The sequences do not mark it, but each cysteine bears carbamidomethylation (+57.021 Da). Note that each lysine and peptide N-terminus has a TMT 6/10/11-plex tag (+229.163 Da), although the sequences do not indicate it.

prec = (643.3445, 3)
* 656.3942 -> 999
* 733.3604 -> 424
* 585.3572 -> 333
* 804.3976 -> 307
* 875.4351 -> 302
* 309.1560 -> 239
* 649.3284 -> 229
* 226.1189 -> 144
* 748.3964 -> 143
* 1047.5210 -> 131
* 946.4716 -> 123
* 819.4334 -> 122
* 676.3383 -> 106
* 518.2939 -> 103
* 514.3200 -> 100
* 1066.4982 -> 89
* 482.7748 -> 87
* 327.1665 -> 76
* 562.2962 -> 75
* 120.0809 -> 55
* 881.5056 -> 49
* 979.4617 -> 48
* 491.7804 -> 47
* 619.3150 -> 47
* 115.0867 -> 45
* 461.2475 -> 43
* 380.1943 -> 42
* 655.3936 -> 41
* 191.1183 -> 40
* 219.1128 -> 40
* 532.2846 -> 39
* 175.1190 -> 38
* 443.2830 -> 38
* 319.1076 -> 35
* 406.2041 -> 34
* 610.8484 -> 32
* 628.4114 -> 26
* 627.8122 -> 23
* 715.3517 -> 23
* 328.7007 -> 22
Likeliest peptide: AAAAAAPQTAAAGGSAGTQR
Probability: 99%
Other candidates: none close
Elemental formula: C76[13C]4H135N26[15N]O28
Calculated mass: 1927.0074 Da
Explained intensity: 73%
Cleavages seen: 14 of 19
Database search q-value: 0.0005
Protein: Flagellar associated protein (CHLRE_11g467531v5, A0A2K3D764)
Protein positions: 367-386
Protein's organism: Chlamydomonas reinhardtii
Stretches of unproven order: A1-A3, P7-Q8, G17-Q19
Fragment matches:
mz,ion
175.1190,y1
226.1189,PQ internal
309.1560,PQT-H2O internal
327.1665,PQT internal
443.2830,b3
461.2475,y4
514.3200,b4
532.2846,y5
585.3572,b5
619.3150,y6
627.8122,y14-H2O²⁺
656.3942,b6
676.3383,y7
715.3517,y8-H2O
733.3604,y8
804.3976,y9
875.4351,y10
881.5056,b8
946.4716,y11
1047.5210,y12

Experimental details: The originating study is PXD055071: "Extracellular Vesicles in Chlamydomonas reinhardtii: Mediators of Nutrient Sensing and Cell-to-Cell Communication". Sample source (organism): Chlamydomonas reinhardtii. The study examines extracellular vesicles released by the green microalga Chlamydomonas reinhardtii at different growth stages and under nitrogen depletion. EV proteomes were compared across logarithmic growth, nitrogen depletion and plateau (stationary) stage cultures, each in triplicate. Conditions of this sample: material: extracellular vesicles from culture medium. The enzyme used for digestion was trypsin. Acquisition: HCD on Orbitrap Fusion.